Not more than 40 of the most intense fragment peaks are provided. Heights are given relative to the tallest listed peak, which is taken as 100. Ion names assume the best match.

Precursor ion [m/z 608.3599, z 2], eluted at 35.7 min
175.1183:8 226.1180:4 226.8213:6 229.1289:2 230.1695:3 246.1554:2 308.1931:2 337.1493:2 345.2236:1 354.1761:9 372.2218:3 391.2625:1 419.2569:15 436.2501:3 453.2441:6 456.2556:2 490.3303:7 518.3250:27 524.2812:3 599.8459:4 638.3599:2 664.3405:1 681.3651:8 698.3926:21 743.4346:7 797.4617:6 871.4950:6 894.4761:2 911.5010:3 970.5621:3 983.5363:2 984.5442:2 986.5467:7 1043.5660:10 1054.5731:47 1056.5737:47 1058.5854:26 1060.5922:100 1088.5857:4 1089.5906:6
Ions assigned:
175.1183,y(1) +R
246.1554,y(2) +A
345.2236,y(3) +V
698.3926,y(6) +PQQ
797.4617,y(7) +V
419.2569,b(1) +[+304.2071]-N
518.3250,b(2) +V
743.4346,b(4) +PQ
871.4950,b(5) +Q
970.5621,b(6) +V
229.1289,y(2)-NH3
456.2556,y(4)-NH3
681.3651,y(6)-NH3
391.2625,a(1)
490.3303,a(2)
599.8459,p-NH3 2+
354.1761,int(PQQ)
453.2441,int(VPQQ)
524.2812,int(PQQVA)
Assignment: [+304.2071]-NVPQQVAR
Confidence: firm
Chemical formula: C46[13C]7H91N15[15N]2O15 | Calculated mass: 1214.7056 Da | Error: -0.3 ppm | Backbone bonds with an ion: 6 of 7 | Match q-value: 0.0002

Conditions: Enzyme: trypsin. The mass spectrometer was Orbitrap Fusion Lumos.